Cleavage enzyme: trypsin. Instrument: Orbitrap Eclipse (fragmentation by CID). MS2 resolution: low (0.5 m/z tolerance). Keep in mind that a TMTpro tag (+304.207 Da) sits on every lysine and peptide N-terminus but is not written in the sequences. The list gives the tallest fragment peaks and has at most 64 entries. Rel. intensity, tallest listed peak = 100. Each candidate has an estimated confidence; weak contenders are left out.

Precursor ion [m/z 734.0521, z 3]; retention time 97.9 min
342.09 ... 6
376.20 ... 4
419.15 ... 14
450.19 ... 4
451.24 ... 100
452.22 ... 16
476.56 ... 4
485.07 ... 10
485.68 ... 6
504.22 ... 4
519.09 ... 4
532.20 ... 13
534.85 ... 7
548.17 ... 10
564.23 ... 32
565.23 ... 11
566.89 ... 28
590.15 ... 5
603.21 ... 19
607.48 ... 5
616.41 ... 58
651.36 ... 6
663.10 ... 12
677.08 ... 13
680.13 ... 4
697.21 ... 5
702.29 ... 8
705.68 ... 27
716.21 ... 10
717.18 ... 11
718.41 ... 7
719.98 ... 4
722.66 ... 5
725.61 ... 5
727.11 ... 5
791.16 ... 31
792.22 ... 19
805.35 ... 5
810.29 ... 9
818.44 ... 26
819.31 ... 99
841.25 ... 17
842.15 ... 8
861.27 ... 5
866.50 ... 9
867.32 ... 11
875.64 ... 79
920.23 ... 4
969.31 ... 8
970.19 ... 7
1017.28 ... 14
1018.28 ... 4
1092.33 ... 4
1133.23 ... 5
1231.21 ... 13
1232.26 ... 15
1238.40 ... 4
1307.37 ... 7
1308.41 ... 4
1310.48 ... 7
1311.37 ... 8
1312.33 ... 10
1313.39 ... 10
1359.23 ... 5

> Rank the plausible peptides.
* ADVSNPEDVQNM(diox)IK (fairly high, 90%)

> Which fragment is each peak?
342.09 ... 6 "?"
376.20 ... 4 "b1"
419.15 ... 14 "?"
450.19 ... 4 "?"
451.24 ... 100 "y1"
452.22 ... 16 "y1 iso1"
476.56 ... 4 "?"
485.07 ... 10 "y5^2+"
485.68 ... 6 "?"
504.22 ... 4 "?"
519.09 ... 4 "?"
532.20 ... 13 "?"
534.85 ... 7 "y6^2+"
548.17 ... 10 "?"
564.23 ... 32 "y2"
565.23 ... 11 "y2 iso1"
566.89 ... 28 "b8^2+"
590.15 ... 5 "b3"
603.21 ... 19 "?"
607.48 ... 5 "?"
616.41 ... 58 "b9^2+"
651.36 ... 6 "?"
663.10 ... 12 "?"
677.08 ... 13 "b4"
680.13 ... 4 "b10^2+"
697.21 ... 5 "?"
702.29 ... 8 "?"
705.68 ... 27 "y9^2+"
716.21 ... 10 "?"
717.18 ... 11 "?"
718.41 ... 7 "?"
719.98 ... 4 "?"
722.66 ... 5 "?"
725.61 ... 5 "?"
727.11 ... 5 "y3"
791.16 ... 31 "b5"
792.22 ... 19 "b5 iso1"
805.35 ... 5 "?"
810.29 ... 9 "?"
818.44 ... 26 "?"
819.31 ... 99 "b12^2+"
841.25 ... 17 "y4"
842.15 ... 8 "y4 iso1"
861.27 ... 5 "?"
866.50 ... 9 "b13-H2O^2+"
867.32 ... 11 "?"
875.64 ... 79 "b13^2+"
920.23 ... 4 "?"
969.31 ... 8 "y5"
970.19 ... 7 "?"
1017.28 ... 14 "b7"
1018.28 ... 4 "b7 iso1"
1092.33 ... 4 "?"
1133.23 ... 5 "?"
1231.21 ... 13 "b9"
1232.26 ... 15 "?"
1238.40 ... 4 "?"
1307.37 ... 7 "?"
1308.41 ... 4 "?"
1310.48 ... 7 "?"
1311.37 ... 8 "?"
1312.33 ... 10 "y8"
1313.39 ... 10 "y8 iso1"
1359.23 ... 5 "?"